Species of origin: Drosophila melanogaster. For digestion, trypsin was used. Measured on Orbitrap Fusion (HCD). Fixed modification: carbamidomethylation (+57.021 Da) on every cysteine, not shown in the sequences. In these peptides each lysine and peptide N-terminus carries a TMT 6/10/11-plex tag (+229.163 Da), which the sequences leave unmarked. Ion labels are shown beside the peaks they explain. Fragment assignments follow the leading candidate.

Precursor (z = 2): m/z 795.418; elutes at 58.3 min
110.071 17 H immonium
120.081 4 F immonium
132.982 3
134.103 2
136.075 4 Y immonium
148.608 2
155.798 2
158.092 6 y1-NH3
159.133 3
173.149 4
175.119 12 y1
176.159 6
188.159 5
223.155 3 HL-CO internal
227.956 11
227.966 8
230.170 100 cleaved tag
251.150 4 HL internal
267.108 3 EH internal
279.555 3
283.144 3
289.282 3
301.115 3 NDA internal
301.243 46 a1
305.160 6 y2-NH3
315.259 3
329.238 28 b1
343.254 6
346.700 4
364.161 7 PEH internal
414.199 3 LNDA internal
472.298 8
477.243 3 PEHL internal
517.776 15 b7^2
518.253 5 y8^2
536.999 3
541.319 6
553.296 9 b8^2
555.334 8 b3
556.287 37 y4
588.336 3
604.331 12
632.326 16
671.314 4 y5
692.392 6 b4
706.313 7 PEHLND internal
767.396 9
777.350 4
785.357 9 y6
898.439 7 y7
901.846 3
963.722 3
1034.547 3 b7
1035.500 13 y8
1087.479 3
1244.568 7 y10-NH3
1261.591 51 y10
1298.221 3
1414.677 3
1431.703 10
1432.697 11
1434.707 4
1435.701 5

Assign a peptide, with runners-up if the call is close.
* VPEHLNDAYFR | 99%